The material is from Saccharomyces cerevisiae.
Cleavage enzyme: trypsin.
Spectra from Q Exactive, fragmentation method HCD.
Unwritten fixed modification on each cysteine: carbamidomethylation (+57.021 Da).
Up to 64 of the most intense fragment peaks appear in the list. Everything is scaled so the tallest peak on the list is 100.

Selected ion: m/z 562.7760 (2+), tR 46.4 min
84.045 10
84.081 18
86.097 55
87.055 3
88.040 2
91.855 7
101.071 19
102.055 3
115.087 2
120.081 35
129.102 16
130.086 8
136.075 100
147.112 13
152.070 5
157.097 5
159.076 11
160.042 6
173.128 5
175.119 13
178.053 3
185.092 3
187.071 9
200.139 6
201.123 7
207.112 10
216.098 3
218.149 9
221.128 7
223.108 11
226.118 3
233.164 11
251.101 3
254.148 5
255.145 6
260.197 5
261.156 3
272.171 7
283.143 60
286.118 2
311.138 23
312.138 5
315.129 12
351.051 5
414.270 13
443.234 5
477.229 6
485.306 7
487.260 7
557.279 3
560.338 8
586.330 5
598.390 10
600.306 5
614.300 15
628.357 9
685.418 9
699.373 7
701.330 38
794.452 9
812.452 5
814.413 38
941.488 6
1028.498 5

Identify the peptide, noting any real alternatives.
YFLSGNGNPR
Reliability: 0.99

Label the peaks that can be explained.
86.10 imm. L/I | 87.06 imm. N | 120.08 imm. F | 136.08 imm. Y | 173.13 int. LS-CO | 175.12 y1 | 201.12 int. LS | 255.15 y2-NH3 | 272.17 y2 | 283.14 a2 | 311.14 b2 | 443.23 y4 | 557.28 y5 | 614.30 y6 | 701.33 y7 | 814.41 y8